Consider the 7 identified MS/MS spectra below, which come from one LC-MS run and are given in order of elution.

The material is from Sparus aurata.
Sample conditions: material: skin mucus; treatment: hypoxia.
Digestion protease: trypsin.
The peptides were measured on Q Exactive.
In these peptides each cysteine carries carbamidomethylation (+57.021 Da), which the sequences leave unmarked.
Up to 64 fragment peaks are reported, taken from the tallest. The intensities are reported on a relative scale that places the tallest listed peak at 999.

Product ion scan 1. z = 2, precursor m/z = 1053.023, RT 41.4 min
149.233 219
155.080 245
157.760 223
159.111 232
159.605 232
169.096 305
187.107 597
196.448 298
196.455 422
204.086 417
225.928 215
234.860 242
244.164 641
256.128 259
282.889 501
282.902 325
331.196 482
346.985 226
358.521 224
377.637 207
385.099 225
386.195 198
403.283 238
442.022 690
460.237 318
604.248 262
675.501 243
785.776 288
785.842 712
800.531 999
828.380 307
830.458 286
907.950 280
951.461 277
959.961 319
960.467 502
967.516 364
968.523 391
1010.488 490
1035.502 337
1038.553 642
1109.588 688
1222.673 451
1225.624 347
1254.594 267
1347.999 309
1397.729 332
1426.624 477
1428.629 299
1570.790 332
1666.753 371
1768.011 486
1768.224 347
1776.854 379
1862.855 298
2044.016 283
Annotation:
* 244.164 = y2
* 331.196 = y3
* 460.237 = y4
* 830.458 = y8
* 967.516 = y9
* 1038.553 = y10
* 1109.588 = y11
* 1222.673 = y12
* 1570.790 = y16
* 959.961 = y20^2
* 187.107 = b2
* 951.461 = y20-NH3^2
* 169.096 = b2-H2O
* 256.128 = b3-H2O
* 604.248 = b7-H2O
* 159.111 = a2
* 960.467 = y20^2 iso1
* 968.523 = y9 iso1
Proposed peptide: SVSSSSSSSSLAAHTVAVESPK, 0.90

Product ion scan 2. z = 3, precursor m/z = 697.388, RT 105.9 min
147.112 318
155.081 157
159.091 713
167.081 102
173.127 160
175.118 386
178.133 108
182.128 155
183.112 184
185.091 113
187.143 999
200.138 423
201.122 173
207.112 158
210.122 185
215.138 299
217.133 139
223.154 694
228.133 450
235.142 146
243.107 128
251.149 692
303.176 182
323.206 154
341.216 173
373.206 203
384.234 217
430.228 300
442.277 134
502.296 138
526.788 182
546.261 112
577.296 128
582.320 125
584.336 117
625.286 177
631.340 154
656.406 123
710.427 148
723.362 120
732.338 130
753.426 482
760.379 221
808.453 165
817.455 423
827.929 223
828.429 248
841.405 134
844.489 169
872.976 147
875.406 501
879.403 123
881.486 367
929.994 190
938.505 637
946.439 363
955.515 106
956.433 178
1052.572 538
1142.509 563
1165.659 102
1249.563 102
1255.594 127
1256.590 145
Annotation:
* 175.118 = y1
* 442.277 = y4
* 656.406 = y6
* 753.426 = y13^2
* 817.455 = y14^2
* 881.486 = y15^2
* 938.505 = y16^2
* 215.138 = b2
* 808.453 = y14-H2O^2
* 872.976 = y15-NH3^2
* 929.994 = y16-NH3^2
* 187.143 = a2
Proposed peptide: TLNQQLTNHIRDTLPGLR, 0.90
Another precursor seems to contribute: HLWDYTFGPEK [z=2] - y1 147.112, b2 251.149, y3 373.206, y4 430.228, y5 577.296, y7 841.405, y8 956.433, y9 1142.509, y10 1255.594

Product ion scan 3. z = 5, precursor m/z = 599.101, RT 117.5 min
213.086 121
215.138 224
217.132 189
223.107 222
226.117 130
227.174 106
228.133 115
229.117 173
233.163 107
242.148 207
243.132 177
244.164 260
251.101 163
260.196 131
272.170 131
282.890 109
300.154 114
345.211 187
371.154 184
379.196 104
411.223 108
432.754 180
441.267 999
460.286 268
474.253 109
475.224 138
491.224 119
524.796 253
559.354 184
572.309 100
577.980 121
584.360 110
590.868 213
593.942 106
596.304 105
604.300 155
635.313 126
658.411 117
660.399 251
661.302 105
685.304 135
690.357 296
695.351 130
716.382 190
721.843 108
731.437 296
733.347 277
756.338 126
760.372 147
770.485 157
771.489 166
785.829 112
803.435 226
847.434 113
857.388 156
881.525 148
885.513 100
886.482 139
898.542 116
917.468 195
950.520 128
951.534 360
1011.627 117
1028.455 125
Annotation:
* 244.164 = y2
* 491.224 = y4
* 685.304 = y6
* 756.338 = y7
* 857.388 = y8
* 721.843 = y13^2
* 690.357 = y19^3
* 661.302 = b6
* 760.372 = b7
Proposed peptide: ALSDHHVYLEGTLLKPNM(ox)VTAGHSCPK, 0.90

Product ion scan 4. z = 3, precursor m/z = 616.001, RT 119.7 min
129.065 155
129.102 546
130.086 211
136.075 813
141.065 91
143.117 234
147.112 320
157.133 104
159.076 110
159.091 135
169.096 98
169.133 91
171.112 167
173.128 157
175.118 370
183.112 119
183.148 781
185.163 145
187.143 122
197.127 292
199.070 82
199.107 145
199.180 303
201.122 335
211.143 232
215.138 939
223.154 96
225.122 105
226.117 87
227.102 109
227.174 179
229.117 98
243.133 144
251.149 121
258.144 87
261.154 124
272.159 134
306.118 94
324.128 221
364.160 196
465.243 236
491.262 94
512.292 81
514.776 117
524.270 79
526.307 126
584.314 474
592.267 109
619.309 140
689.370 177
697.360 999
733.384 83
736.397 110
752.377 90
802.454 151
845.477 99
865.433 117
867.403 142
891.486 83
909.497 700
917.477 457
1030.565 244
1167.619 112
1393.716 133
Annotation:
* 175.118 = y1
* 526.307 = y4
* 689.370 = y5
* 802.454 = y6
* 917.477 = y7
* 1030.565 = y8
* 1167.619 = y9
* 584.314 = y9^2
* 1393.716 = y11
* 697.360 = y11^2
* 243.133 = b2
* 225.122 = b2-H2O
* 215.138 = a2
* 364.160 = PEH internal
* 592.267 = PEHID internal
* 136.075 = imm. Y
Proposed peptide: EIPIPEHIDIYHLTR, 0.99
Another precursor seems to contribute: VVEHSIAEIDDLFTEK [z=3] - y1 147.112, b4 465.243, y4 524.270, b7 736.397, y6 752.377, b8 865.433, y7 867.403

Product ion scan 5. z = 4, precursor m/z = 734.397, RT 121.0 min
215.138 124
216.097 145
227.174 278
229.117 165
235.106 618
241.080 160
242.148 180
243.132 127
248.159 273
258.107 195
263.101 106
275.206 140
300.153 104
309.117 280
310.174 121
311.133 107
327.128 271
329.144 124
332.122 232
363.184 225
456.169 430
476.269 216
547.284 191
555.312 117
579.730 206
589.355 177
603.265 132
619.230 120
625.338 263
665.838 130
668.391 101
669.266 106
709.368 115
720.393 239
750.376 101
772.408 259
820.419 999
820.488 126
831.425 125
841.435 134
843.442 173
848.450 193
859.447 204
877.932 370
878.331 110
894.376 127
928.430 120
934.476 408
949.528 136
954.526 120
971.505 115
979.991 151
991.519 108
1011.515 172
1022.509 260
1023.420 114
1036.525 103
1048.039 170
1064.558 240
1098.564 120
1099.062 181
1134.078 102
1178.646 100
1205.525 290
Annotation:
* 310.174 = y2
* 820.419 = y14^2
* 547.284 = y14^3
* 877.932 = y15^2
* 934.476 = y16^2
* 1048.039 = y19^2
* 1098.564 = y20^2
* 1134.078 = y21^2
* 227.174 = b2
* 555.312 = b5
* 668.391 = b6
* 954.526 = b10
* 216.097 = TGG internal
* 300.153 = EVA internal
* 311.133 = EAQ-H2O internal
* 329.144 = EAQ internal
* 1099.062 = y20^2 iso1
Proposed peptide: LLEAQIATGGIIDPEESHRVPVEVAYK, 0.90

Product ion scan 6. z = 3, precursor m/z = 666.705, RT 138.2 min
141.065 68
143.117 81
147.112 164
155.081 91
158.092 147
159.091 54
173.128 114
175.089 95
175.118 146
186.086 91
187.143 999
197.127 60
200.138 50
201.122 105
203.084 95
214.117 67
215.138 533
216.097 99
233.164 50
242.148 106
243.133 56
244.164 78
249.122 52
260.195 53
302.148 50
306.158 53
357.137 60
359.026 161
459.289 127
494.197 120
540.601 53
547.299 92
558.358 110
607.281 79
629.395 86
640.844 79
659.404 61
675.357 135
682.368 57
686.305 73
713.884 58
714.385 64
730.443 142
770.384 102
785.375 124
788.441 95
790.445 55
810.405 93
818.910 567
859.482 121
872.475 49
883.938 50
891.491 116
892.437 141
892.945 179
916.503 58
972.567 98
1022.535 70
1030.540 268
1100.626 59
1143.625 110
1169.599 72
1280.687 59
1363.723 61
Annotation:
* 147.112 = y1
* 260.195 = y2
* 459.289 = y5
* 558.358 = y6
* 629.395 = y7
* 730.443 = y8
* 859.482 = y9
* 972.567 = y10
* 1100.626 = y11
* 215.138 = b2
* 686.305 = b7
* 785.375 = b8
* 197.127 = b2-H2O
* 187.143 = a2
Proposed peptide: TLDGGQNVIQLETAVGAAIK, 0.90

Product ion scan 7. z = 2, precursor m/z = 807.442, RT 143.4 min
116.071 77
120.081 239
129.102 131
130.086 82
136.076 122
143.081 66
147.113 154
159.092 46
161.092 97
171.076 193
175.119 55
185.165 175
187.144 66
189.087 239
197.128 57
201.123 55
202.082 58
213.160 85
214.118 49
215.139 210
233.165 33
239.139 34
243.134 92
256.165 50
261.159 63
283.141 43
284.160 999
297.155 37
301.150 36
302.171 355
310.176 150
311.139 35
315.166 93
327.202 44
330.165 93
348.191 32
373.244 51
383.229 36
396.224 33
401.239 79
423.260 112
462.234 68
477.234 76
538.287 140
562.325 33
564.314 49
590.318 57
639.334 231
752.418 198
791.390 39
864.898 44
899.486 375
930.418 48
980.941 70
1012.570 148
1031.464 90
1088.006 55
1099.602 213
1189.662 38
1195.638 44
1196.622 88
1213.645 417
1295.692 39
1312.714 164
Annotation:
* 147.113 = y1
* 310.176 = y2
* 423.260 = y3
* 538.287 = y4
* 639.334 = y5
* 752.418 = y6
* 899.486 = y7
* 1012.570 = y8
* 1099.602 = y9
* 1213.645 = y10
* 1312.714 = y11
* 189.087 = b2
* 302.171 = b3
* 401.239 = b4
* 129.102 = y1-H2O
* 130.086 = y1-NH3
* 1195.638 = y10-H2O
* 1196.622 = y10-NH3
* 1295.692 = y11-NH3
* 171.076 = b2-H2O
* 284.160 = b3-H2O
* 383.229 = b4-H2O
* 161.092 = a2
* 373.244 = a4
* 185.165 = LV-CO internal
* 187.144 = TL-CO internal
* 197.128 = TL-H2O internal
* 201.123 = SL internal
* 202.082 = NS internal
* 213.160 = LV internal
* 214.118 = VN internal
* 215.139 = TL internal
* 233.165 = LF-CO internal
* 261.159 = LF internal
* 283.141 = VNS-H2O internal
* 297.155 = NSL-H2O internal
* 301.150 = VNS internal
* 315.166 = NSL internal
* 327.202 = LVN internal
* 330.165 = LTD internal
* 348.191 = SLF internal
* 462.234 = NSLF internal
* 477.234 = FLTD internal
* 120.081 = imm. F
* 136.076 = imm. Y
Proposed peptide: STLVNSLFLTDLYK, 0.85 or STLVNSLFLTDIYK, 0.15